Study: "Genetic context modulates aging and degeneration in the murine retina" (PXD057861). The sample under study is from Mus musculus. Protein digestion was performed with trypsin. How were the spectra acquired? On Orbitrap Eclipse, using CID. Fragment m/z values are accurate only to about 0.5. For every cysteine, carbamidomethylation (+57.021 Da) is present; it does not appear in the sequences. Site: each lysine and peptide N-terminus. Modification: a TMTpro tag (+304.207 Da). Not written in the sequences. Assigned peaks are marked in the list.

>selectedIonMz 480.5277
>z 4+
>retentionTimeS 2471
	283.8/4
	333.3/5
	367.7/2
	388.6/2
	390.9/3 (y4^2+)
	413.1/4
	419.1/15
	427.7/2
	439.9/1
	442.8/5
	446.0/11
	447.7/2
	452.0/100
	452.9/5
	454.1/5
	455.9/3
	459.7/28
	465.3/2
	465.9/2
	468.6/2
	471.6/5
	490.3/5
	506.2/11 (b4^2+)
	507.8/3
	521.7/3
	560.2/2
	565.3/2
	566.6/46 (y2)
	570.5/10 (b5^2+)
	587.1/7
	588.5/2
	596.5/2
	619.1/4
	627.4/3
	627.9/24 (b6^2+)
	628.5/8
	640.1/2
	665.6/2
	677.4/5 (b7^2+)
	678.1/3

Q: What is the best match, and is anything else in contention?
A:
#1 SEGKEDVDK [very strong]

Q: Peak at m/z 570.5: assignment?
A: m/z 570.5 is b5^2+: the first 5 residues (SEGKE), charge 2+.

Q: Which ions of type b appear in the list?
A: b4, b5, b6 and b7.

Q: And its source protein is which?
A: Heat shock 70 kDa protein 4L (Hspa4l, P48722), residues 519 to 527.

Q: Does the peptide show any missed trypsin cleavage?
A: 1 found, after K4.